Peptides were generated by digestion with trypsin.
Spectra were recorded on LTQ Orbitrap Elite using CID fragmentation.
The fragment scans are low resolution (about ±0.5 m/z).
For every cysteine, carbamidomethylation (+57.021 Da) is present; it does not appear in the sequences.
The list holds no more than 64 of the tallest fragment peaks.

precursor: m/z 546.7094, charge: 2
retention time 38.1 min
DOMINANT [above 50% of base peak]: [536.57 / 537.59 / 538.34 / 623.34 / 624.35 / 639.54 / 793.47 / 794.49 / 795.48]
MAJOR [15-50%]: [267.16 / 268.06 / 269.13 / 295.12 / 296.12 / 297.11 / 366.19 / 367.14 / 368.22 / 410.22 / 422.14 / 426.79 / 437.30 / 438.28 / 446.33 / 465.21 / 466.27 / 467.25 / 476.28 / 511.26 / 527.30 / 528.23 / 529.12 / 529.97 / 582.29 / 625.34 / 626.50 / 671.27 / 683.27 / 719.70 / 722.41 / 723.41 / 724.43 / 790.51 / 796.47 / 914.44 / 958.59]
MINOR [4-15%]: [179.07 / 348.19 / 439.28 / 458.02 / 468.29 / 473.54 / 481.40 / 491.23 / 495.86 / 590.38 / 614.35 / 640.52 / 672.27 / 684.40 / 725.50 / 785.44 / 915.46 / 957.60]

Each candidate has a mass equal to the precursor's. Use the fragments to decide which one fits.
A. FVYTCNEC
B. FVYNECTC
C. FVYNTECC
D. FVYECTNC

(A)

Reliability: strong
What each peak is:
  179.07 y1
  410.22 b3
  422.14 y3
  511.26 b4
  537.59 precursor-H2O²⁺
  582.29 y4
  671.27 b5
  672.27 b5 13C
  683.27 y5
  684.40 y5 13C
  785.44 b6
  914.44 b7
  915.46 b7 13C